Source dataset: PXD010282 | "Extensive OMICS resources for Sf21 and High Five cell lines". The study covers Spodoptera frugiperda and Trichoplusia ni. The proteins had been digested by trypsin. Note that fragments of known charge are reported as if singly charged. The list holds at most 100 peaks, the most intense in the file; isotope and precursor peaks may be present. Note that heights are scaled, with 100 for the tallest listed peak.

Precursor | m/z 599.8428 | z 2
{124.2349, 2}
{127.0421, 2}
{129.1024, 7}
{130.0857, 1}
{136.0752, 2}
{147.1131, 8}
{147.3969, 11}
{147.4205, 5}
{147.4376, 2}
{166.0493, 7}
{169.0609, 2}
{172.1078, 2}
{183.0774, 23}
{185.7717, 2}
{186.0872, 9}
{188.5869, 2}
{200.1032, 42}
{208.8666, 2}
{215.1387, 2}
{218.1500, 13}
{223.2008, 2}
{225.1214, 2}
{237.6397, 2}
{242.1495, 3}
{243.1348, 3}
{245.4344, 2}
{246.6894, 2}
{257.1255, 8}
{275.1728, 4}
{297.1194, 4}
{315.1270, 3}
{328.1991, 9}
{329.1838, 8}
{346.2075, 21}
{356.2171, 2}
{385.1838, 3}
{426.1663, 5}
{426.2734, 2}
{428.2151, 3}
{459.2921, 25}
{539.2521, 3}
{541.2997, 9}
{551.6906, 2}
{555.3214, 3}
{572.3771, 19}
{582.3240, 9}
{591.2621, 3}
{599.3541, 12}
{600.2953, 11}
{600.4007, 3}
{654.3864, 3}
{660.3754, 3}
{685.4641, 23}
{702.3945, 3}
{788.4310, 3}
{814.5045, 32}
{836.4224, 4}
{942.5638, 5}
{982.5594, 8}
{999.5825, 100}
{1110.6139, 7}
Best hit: AQGQELLIQAK
Chance of being right: 99%
Modified residues: none | Formula: C52H91N15O17 | Theoretical neutral mass: 1197.6717 Da | Backbone bonds with an ion: 9 of 10 | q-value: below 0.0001 | Protein match: ATP synthase subunit b (LOC113502221, A0A7E5WGH6) | Residues: 153-163 | Precursor neutral mass: 1197.671 Da | Order taken from the database: A1-Q2
Ion assignments: 999.5825 [y9+] | 200.1032 [b2+] | 814.5045 [y7+] | 459.2921 [y4+] | 685.4641 [y6+] | 183.0774 [b2-NH3+] | 346.2075 [y3+] | 572.3771 [y5+] | 218.1500 [y2+] | 186.0872 [int(QG)] | 328.1991 [y3-H2O+] | 329.1838 [y3-NH3+] | 982.5594 [y9-NH3+] | 257.1255 [b3+] | 147.1131 [y1+] | 129.1024 [y1-H2O+] | 1110.6139 [y10-NH3+] | 942.5638 [y8+] | 243.1348 [int(EL)] | 555.3214 [y10-H2O++] | 385.1838 [b4+] | 428.2151 [int(GQEL)] | 242.1495 [int(IQ)] | 426.2734 [int(LIQA)] | 356.2171 [int(ELL)] | 215.1387 [int(EL-CO)] | 225.1214 [int(EL-H2O)] | 172.1078 [a2+] | 130.0857 [y1-NH3+]